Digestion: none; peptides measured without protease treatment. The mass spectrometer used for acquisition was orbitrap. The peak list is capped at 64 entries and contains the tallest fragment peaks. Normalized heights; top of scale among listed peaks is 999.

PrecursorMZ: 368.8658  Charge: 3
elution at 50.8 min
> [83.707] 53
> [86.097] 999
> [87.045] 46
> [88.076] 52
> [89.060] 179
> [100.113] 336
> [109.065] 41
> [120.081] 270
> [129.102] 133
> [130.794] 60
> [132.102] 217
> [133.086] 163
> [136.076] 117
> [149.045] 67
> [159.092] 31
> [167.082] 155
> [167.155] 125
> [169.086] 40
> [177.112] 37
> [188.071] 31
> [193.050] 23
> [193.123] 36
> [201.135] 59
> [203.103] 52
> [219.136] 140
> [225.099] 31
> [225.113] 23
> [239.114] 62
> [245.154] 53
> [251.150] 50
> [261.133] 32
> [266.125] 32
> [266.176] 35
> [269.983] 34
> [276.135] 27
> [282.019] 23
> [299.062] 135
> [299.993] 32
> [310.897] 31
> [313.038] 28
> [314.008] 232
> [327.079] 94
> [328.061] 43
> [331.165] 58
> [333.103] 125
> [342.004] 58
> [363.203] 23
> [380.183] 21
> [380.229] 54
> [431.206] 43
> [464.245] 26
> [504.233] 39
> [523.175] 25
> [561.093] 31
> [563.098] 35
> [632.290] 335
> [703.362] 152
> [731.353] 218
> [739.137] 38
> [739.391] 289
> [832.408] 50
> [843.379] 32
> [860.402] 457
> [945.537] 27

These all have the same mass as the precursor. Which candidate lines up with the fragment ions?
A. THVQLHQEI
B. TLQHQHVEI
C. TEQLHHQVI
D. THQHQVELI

Answer: D, THQHQVELI.

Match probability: 0.99
Marked peaks: 86.10 (imm L/I), 132.10 (y(1)), 239.11 (b(2)), 504.23 (b(4)), 632.29 (b(5)), 703.36 (a(6)), 731.35 (b(6)), 832.41 (a(7)), 843.38 (b(7)-NH3), 860.40 (b(7))